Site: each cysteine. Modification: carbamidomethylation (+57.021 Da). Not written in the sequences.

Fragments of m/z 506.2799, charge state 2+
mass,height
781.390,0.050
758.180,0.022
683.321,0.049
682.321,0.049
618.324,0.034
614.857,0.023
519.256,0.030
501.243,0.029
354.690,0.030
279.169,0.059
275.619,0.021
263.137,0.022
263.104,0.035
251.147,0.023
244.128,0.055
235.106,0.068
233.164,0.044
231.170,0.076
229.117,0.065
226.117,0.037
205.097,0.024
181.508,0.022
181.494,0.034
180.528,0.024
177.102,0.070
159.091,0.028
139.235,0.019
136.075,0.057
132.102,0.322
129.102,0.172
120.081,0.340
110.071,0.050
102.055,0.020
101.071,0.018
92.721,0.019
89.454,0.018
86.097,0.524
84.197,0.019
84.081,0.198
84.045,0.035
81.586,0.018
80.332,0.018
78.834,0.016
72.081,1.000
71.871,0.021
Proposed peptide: GFDKAYVVL, 98%
Mods: none | Elemental formula: C49H74N10O13 | Calculated monoisotopic mass: 1010.5437 Da | Mass error: +1.5 ppm | Intensity explained: 75% | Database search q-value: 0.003 | Stretches of unproven order: G1-F2, D3-A5
Ions assigned:
| m/z | ion |
|---|---|
| 72.08 | immonium V |
| 84.08 | immonium K-NH3 |
| 86.10 | immonium L/I |
| 120.08 | immonium F |
| 132.10 | y1 |
| 136.08 | immonium Y |
| 177.10 | a2 |
| 205.10 | b2 |
| 231.17 | y2 |
| 235.11 | int(AY) |
| 244.13 | int(DK) |
| 263.10 | int(FD) |
| 263.14 | int(YV) |
| 501.24 | b5-H2O |
| 519.26 | b5 |
| 682.32 | b6 |
| 781.39 | b7 |

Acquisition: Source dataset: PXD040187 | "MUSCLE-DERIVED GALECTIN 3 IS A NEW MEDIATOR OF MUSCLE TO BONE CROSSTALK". Species sampled: Mus musculus. Digestion of the proteins employed trypsin. Instrument of acquisition: Q Exactive.